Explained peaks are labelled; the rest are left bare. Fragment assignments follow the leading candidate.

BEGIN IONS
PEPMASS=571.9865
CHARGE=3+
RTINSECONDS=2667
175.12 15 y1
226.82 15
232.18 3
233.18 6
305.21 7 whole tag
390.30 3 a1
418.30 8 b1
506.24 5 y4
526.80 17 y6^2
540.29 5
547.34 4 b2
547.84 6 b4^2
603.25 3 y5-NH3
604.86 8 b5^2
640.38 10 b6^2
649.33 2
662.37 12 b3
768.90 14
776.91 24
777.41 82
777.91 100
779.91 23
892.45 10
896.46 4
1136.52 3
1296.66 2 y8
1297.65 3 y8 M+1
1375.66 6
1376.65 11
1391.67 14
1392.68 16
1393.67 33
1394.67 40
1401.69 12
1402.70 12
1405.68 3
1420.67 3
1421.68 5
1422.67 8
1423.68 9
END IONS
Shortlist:
- [TMTpro]-IEDK[TMTpro]NAMER (confident, 99%)
PTMs: a TMTpro tag on the N-terminus and a TMTpro tag on K4
Elemental formula: C60[13C]14H126N16[15N]4O23S
Calculated mass: 1712.9377 Da
Precursor error: +0.0 ppm
Explained intensity: 18%
Cleavages seen: 7 of 8
Measured neutral mass: 1712.938 Da
Stretches of unproven order: M7-E8

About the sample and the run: Digestion of the proteins employed trypsin. Measurements were performed with Orbitrap Fusion Lumos as the instrument.